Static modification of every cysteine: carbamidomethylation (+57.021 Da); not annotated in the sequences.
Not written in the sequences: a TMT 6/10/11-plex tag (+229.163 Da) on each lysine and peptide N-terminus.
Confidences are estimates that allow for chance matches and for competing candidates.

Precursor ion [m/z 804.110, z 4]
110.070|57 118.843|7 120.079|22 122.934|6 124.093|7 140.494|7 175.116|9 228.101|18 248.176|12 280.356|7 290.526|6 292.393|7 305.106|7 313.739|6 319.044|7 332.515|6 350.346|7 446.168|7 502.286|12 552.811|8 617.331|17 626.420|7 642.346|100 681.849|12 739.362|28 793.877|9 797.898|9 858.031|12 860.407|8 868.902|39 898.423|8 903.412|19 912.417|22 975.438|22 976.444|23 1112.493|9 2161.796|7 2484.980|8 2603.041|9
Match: EKASETEEN[+0.9840]GSDSFMHSMDPQLER
Estimated confidence: fairly confident, 90%
Mods: deamidation on N9
Intensity explained: 69%
Species: Mus musculus
Residues the ladder does not order: E1-E5, G10-D12, F14-M15, S17-D19, P20-E23
Assigned peaks: 110.070 immonium H | 120.079 immonium F | 175.116 y1 | 502.286 b5++ | 552.811 b6++ | 617.331 b7++ | 642.346 y5 | 681.849 b8++ | 739.362 b9++ | 858.031 b19+++ | 868.902 b12++ | 903.412 b13-H2O++ | 912.417 b13++ | 975.438 y8 | 976.444 y8 iso1 | 1112.493 y9

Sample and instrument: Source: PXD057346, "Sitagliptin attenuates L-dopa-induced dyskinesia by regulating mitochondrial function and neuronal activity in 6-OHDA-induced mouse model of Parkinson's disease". The sample under study is from Mus musculus. The sample: run type: fraction series; material: striatum; mixed conditions: vehicle + L-dopa and sitagliptin + L-dopa; fraction: fraction 05. Proteolysis was carried out with trypsin. The measurements used Orbitrap Exploris 240 as the mass spectrometer and HCD for fragmentation.